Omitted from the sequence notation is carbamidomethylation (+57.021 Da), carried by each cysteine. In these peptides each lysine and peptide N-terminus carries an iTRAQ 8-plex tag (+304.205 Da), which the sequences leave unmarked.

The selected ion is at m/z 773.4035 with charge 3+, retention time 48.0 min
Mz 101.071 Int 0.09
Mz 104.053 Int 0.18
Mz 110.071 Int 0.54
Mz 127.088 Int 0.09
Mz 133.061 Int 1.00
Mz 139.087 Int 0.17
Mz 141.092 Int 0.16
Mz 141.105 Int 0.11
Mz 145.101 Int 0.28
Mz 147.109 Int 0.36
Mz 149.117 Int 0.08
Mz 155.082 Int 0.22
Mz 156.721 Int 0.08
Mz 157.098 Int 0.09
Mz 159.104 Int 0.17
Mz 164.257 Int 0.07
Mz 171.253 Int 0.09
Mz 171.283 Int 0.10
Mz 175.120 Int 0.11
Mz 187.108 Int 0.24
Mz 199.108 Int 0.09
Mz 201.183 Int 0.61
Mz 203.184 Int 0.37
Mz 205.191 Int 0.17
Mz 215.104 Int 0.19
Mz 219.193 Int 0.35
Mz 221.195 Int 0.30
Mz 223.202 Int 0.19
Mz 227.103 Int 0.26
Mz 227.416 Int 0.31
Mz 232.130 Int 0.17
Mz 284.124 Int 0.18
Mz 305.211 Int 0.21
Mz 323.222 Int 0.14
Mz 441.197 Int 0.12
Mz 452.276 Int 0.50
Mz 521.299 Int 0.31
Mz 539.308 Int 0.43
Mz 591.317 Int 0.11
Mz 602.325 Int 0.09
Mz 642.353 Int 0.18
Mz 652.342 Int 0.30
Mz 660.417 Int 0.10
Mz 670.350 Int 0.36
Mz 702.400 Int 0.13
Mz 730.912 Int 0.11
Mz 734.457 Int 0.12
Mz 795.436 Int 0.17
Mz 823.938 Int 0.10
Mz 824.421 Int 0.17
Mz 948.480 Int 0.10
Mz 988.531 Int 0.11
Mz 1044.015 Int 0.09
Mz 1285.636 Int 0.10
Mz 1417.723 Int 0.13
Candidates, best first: {"FSMPGFKGEGPEVDVN": 0.99}
Modified residues: only the fixed ones
Molecular formula: C90[13C]14H160N24[15N]2O31S
Error: +0.6 ppm
Explained intensity: 41%
Bonds covered: 10 of 15
Termini: one end was not made by the enzyme
Marked peaks: 104.053 (imm M), 133.061 (y1), 215.104 (y2-NH3), 232.130 (y2), 284.124 (int EGP), 305.211 (tag ion), 441.197 (int PEVD), 452.276 (b1), 521.299 (b2-H2O), 539.308 (b2), 642.353 (a3), 652.342 (b3-H2O), 670.350 (b3), 702.400 (b7^2), 730.912 (b8^2), 795.436 (b9^2), 823.938 (b10^2), 824.421 (b5)

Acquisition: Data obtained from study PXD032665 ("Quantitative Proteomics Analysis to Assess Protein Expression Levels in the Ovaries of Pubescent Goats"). Sampled organism(s): Capra hircus. Sample details: strain: Anhui white goat; material: ovary; itraq mix: prepubertal and pubertal ovaries. Proteins were subjected to digestion with trypsin. Run on Q Exactive HF.